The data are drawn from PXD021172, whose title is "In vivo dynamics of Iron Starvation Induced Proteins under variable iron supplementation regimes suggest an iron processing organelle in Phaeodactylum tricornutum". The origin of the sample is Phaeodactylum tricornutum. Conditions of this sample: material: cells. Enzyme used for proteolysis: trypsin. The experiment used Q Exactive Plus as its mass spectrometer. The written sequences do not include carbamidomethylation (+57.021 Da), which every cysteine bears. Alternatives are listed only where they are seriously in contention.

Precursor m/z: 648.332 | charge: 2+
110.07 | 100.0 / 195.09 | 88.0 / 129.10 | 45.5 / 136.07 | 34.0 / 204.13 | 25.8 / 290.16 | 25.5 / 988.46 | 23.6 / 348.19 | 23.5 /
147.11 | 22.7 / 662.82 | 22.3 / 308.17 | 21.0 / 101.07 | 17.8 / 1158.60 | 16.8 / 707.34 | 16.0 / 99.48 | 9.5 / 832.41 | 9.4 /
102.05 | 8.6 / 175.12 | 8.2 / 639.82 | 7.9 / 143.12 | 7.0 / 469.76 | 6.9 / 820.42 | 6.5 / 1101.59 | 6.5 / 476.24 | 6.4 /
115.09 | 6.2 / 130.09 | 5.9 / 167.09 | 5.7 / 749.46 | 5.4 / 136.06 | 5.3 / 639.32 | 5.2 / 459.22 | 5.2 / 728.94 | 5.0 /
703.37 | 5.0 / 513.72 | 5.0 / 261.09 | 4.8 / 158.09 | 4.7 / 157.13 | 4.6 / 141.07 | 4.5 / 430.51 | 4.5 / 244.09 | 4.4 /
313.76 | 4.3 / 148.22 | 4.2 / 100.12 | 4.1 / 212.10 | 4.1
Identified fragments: y1 +K (147.11) | y2 +G (204.13) | y4 +GS (348.19) | y5 +Q (476.24) | y7 +NL (703.37) | y8 +E (832.41) | y11 +IGV (1101.59) | y12 +G (1158.60) | b2 +HG (195.09) | b3 +I (308.17) | b7 (707.34) | b8 +L (820.42) | y1-H2O (129.10) | y1-NH3 (130.09) | y5-NH3 (459.22) | b3-H2O (290.16) | b10-NH3 (988.46) | a2 (167.09) | precursor-H2O++ (639.32) | precursor-NH3++ (639.82) | int EN (244.09) | immonium Q (101.07) | immonium E (102.05) | immonium H (110.07)
Possible peptides:
1. HGIGVENLQGSGK, 90%
Mods: none
Calculated monoisotopic mass: 1294.6630 Da
Cleavages seen: 10 of 12
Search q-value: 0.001
Protein's organism: Phaeodactylum tricornutum
Neutral mass: 1294.649 Da